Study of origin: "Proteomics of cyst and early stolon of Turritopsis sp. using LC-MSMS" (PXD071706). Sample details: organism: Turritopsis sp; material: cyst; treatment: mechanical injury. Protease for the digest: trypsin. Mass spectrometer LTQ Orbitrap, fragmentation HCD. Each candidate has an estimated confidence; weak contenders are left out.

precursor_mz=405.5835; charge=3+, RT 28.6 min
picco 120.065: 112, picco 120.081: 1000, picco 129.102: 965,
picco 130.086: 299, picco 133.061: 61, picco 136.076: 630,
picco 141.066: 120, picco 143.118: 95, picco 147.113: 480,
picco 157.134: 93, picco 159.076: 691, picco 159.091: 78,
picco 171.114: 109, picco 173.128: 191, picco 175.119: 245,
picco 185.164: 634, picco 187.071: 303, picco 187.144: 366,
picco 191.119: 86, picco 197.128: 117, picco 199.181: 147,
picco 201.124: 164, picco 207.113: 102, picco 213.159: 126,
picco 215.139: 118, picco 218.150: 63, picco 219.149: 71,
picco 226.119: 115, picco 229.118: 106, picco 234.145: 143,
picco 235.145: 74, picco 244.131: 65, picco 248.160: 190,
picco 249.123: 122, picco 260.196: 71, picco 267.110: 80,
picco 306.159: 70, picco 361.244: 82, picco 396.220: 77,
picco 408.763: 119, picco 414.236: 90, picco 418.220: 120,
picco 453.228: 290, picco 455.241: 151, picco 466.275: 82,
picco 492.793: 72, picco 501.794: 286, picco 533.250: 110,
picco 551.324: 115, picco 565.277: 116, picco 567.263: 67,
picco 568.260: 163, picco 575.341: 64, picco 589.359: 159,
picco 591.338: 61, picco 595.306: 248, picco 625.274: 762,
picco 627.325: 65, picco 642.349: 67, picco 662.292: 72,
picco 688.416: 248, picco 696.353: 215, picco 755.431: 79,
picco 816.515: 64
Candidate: LVADKVEVITK
Confidence: 99%
Modified residues: none | Formula: C55H99N13O17 | Calculated mass: 1213.7282 Da | Mass error: +0.4 ppm | Explained intensity: 33% | Precursor neutral mass: 1213.729 Da | Peptide ends: one end was not made by the enzyme | Order taken from the database: none
Fragment ions:
picco 120.065: 112 ?, picco 120.081: 1000 ?, picco 129.102: 965 y1-18,
picco 130.086: 299 y1-17, picco 133.061: 61 ?, picco 136.076: 630 ?,
picco 141.066: 120 ?, picco 143.118: 95 ?, picco 147.113: 480 y1,
picco 157.134: 93 ?, picco 159.076: 691 ?, picco 159.091: 78 ?,
picco 171.114: 109 ?, picco 173.128: 191 ?, picco 175.119: 245 ?,
picco 185.164: 634 a2, picco 187.071: 303 ?, picco 187.144: 366 ?,
picco 191.119: 86 ?, picco 197.128: 117 ?, picco 199.181: 147 ?,
picco 201.124: 164 ?, picco 207.113: 102 ?, picco 213.159: 126 b2,
picco 215.139: 118 ?, picco 218.150: 63 ?, picco 219.149: 71 ?,
picco 226.119: 115 ?, picco 229.118: 106 ?, picco 234.145: 143 ?,
picco 235.145: 74 ?, picco 244.131: 65 ?, picco 248.160: 190 y2,
picco 249.123: 122 ?, picco 260.196: 71 ?, picco 267.110: 80 ?,
picco 306.159: 70 ?, picco 361.244: 82 y3, picco 396.220: 77 ?,
picco 408.763: 119 y7^2, picco 414.236: 90 int VADK, picco 418.220: 120 ?,
picco 453.228: 290 ?, picco 455.241: 151 ?, picco 466.275: 82 y8^2,
picco 492.793: 72 y9-18^2, picco 501.794: 286 y9^2, picco 533.250: 110 ?,
picco 551.324: 115 y10^2, picco 565.277: 116 ?, picco 567.263: 67 ?,
picco 568.260: 163 ?, picco 575.341: 64 ?, picco 589.359: 159 y5,
picco 591.338: 61 ?, picco 595.306: 248 ?, picco 625.274: 762 ?,
picco 627.325: 65 ?, picco 642.349: 67 ?, picco 662.292: 72 ?,
picco 688.416: 248 y6, picco 696.353: 215 ?, picco 755.431: 79 b7,
picco 816.515: 64 y7